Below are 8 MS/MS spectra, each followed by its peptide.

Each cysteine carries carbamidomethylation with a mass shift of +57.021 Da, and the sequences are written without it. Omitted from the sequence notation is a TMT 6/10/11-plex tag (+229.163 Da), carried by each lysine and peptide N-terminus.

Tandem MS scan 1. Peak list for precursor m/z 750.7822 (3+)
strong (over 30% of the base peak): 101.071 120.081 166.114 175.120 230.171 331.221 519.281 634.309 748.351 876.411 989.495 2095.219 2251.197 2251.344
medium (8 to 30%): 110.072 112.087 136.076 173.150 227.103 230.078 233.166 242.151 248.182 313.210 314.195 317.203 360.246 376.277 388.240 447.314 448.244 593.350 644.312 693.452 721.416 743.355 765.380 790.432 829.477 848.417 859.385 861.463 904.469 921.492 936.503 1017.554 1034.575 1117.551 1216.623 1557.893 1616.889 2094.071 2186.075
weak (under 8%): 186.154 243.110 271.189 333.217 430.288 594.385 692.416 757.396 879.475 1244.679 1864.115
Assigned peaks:
mz,ion
376.277,y1 +K
447.314,y2 +A
594.385,y3 +F
693.452,y4 +V
317.203,b1 +S
388.240,b2 +A
1557.893,b11
430.288,y2-NH3
360.246,a2
120.081,immonium F
230.171,whole tag
Proposed sequence: SAPELKTGISDVFAK
Certainty: 0.90
Calculated monoisotopic mass: 2249.3240 Da
Intensity explained: 19%
Bonds covered: 6 of 14
Protein: Nucleolin (NCL, P19338)
Position in protein: 319-333

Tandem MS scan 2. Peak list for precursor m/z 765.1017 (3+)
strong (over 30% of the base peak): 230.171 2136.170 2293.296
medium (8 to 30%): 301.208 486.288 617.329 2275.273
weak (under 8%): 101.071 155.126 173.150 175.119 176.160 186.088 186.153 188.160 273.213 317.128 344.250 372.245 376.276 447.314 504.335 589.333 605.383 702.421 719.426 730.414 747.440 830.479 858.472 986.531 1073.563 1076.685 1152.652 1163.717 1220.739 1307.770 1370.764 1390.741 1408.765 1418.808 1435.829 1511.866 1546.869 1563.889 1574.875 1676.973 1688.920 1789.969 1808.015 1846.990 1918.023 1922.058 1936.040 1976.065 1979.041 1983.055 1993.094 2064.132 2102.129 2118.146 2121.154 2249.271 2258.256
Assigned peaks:
mz,ion
376.276,y1 +K
447.314,y2 +A
504.335,y3 +G
605.383,y4 +T
719.426,y5 +N
1076.685,y6 +K
1163.717,y7 +S
1220.739,y8 +G
1307.770,y9 +S
1435.829,y10 +Q
1563.889,y11 +Q
1676.973,y12 +L
1808.015,y13 +M
1922.058,y14 +N
1993.094,y15 +A
301.208,b1 +A
372.245,b2 +A
486.288,b3 +N
617.329,b4 +M
730.414,b5 +L
858.472,b6 +Q
986.531,b7 +Q
1073.563,b8 +S
1574.875,b11 +GSK
1688.920,b12 +N
1789.969,b13 +T
1846.990,b14 +G
1918.023,b15 +A
1418.808,y10-NH3
1546.869,y11-NH3
830.479,y12-NH3^2
1976.065,y15-NH3
273.213,a1
344.250,a2
589.333,a4
702.421,a5
2293.296,p
317.128,internal ANM
101.071,immonium Q
230.171,whole tag
Proposed sequence: AANMLQQSGSKNTGAK
Certainty: 0.99
Calculated monoisotopic mass: 2292.2828 Da
Intensity explained: 70%
Bonds covered: 15 of 15
Protein: ATP-dependent DNA helicase Q1 (RECQL, P46063)
Position in protein: 627-642

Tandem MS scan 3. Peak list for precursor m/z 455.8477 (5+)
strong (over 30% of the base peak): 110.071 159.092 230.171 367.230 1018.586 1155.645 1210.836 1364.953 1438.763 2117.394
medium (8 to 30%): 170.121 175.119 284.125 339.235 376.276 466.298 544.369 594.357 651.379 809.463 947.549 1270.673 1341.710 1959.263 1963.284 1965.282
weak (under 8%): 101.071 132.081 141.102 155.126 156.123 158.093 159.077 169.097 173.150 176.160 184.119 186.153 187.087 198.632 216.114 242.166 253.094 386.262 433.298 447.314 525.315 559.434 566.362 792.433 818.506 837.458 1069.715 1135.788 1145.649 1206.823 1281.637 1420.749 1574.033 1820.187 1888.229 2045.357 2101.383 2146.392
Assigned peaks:
mz,ion
175.119,y1 +R
818.506,y5
947.549,y6 +E
1018.586,y7 +A
1155.645,y8 +H
1270.673,y9 +D
1341.710,y10 +A
1438.763,y11 +P
367.230,b1 +H
184.119,b1^2
466.298,b2 +V
594.357,b3 +Q
651.379,b4 +G
837.458,b5 +W
158.093,y1-NH3
1420.749,y11-H2O
339.235,a1
566.362,a3
809.463,a5
141.102,internal PA-CO
159.077,internal AS
169.097,internal PA
253.094,internal DH
284.125,internal PAD
101.071,immonium Q
110.071,immonium H
159.092,immonium W
230.171,whole tag
Proposed sequence: HVQGWPADHAEKQASR
Certainty: 0.99
Calculated monoisotopic mass: 2274.2023 Da
Intensity explained: 52%
Bonds covered: 12 of 15
Protein: WW domain-containing adapter protein with coiled-coil (WAC, Q9BTA9)
Position in protein: 570-585

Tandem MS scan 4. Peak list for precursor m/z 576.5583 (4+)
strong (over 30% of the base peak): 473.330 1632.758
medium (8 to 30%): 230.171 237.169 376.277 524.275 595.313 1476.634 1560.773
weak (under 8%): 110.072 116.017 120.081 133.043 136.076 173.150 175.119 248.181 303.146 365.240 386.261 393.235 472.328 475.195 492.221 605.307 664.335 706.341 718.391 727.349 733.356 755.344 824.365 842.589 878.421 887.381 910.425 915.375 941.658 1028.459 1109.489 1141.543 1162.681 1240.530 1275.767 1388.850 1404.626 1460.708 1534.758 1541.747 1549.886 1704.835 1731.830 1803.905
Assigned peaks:
mz,ion
376.277,y1 +K
473.330,y2 +P
237.169,y2^2
1162.681,y8
1275.767,y9 +L
1388.850,y10 +L
393.235,b1 +Y
524.275,b2 +M
595.313,b3 +A
755.344,b4 +C
915.375,b5 +C
1028.459,b6 +L
1141.543,b7 +L
1460.708,b9 +YR
1632.758,b11 +GD
1731.830,b12 +V
365.240,a1
727.349,a4
887.381,a5
492.221,internal YRGD
133.043,immonium C(cam)
136.076,immonium Y
230.171,whole tag
Proposed sequence: YMACCLLYRGDVVPK
Certainty: 0.99
Calculated monoisotopic mass: 2302.2042 Da
Intensity explained: 79%
Bonds covered: 12 of 14

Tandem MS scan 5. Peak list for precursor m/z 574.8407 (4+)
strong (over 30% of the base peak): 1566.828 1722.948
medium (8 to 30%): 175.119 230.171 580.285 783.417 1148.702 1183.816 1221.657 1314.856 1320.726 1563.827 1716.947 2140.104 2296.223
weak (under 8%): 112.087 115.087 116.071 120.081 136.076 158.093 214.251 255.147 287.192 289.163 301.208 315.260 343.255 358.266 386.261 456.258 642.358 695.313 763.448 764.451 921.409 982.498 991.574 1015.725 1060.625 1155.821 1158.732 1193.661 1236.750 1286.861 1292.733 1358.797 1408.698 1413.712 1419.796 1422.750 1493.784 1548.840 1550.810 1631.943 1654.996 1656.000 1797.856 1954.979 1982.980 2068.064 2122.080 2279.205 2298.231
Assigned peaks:
mz,ion
175.119,y1 +R
456.258,y4 +PSP
642.358,y6 +SV
982.498,y9 +PQD
1015.725,b3 +KAK
1183.816,b5 +PA
1314.856,b6 +M
1654.996,b9 +PQD
158.093,y1-NH3
255.147,y2-NH3
1155.821,a5
1286.861,a6
112.087,immonium R-NH3
230.171,whole tag
Proposed sequence: KAKPAMPQDSVPSPR
Certainty: 0.90
Calculated monoisotopic mass: 2295.3342 Da
Intensity explained: 21%
Bonds covered: 6 of 14
Protein: ATP-citrate synthase (ACLY, P53396)
Position in protein: 469-483

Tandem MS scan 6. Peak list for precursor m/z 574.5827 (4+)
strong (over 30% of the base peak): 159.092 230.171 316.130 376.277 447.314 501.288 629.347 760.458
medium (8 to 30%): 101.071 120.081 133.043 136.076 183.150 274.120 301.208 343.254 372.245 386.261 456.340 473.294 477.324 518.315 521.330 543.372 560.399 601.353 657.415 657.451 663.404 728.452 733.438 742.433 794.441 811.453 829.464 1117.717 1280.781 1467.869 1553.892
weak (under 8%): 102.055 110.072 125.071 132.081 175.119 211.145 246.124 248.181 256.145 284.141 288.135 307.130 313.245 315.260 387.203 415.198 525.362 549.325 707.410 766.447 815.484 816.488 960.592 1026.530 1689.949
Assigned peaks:
mz,ion
376.277,y1 +K
477.324,y2 +T
663.404,y3 +W
760.458,y4 +P
1117.717,y5 +K
1280.781,y6 +Y
1553.892,y8 +SW
301.208,b1 +A
372.245,b2 +A
501.288,b3 +E
629.347,b4 +Q
742.433,b5 +I
829.464,b6 +S
811.453,b6-H2O
473.294,a3
601.353,a4
246.124,internal SW-CO
256.145,internal PW-CO
274.120,internal SW
284.141,internal PW
288.135,internal WT
387.203,internal ISW
521.330,internal YK
707.410,internal WYK
794.441,internal SWYK
101.071,immonium Q
102.055,immonium E
136.076,immonium Y
159.092,immonium W
230.171,whole tag
Proposed sequence: AAEQISWYKPWTK
Certainty: 0.99
Calculated monoisotopic mass: 2294.3032 Da
Intensity explained: 62%
Bonds covered: 12 of 12
Protein: Acyl-CoA synthetase short-chain family member 3, mitochondrial (ACSS3, Q9H6R3)
Position in protein: 80-92

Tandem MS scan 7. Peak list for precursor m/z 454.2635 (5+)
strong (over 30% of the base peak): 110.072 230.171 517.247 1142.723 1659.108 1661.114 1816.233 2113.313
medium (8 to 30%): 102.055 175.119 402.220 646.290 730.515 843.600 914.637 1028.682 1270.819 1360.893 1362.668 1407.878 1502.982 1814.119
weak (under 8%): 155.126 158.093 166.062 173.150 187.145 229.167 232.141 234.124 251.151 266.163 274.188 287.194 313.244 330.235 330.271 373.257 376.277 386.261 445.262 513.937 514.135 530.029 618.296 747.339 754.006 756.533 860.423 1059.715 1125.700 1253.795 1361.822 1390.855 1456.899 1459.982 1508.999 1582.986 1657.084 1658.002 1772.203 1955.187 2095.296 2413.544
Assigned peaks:
mz,ion
376.277,y1 +K
373.257,b3^2 +SAK
1270.819,b8
1456.899,b9 +W
1253.795,b8-NH3
230.171,whole tag
Proposed sequence: SAKDALLLWCQM[Oxidation]K
Certainty: 0.90
Calculated monoisotopic mass: 2266.2786 Da
Intensity explained: 12%
Bonds covered: 4 of 12

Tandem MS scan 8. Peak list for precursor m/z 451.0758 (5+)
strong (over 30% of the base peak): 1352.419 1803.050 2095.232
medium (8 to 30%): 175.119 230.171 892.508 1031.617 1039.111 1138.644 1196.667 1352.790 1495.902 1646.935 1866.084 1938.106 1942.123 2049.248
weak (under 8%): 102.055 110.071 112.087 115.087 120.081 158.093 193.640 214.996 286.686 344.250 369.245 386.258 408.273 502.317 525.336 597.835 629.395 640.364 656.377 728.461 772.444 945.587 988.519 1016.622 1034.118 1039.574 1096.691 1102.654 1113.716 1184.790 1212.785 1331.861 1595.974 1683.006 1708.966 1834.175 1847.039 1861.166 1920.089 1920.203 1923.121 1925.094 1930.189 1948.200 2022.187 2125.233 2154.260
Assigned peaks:
mz,ion
175.119,y1 +R
892.508,y6
1039.574,y7 +F
1138.644,y8 +V
1495.902,y9 +K
1866.084,y13
193.640,b1^2 +R
1113.716,b6
1212.785,b7 +V
1861.166,b11
1948.200,b12 +S
158.093,y1-NH3
640.364,b4-NH3
1096.691,b6-NH3
1930.189,b12-H2O
1184.790,a7
1920.203,a12
502.317,internal SGK
102.055,immonium E
112.087,immonium R-NH3
120.081,immonium F
230.171,whole tag
Proposed sequence: RPSSVKVFSGKSER
Certainty: 0.99
Calculated monoisotopic mass: 2250.3417 Da
Intensity explained: 29%
Bonds covered: 8 of 13
Protein: Heterogeneous nuclear ribonucleoprotein L (HNRNPL, P14866)
Position in protein: 528-541

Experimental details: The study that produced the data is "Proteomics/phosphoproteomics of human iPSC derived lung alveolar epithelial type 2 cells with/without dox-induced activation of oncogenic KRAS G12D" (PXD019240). The sample under study is from Homo sapiens. Digestion protease: trypsin. Spectra from Q Exactive HF-X. Multiply charged fragments may be listed at their singly charged m/z, since the data were charge-deconvoluted.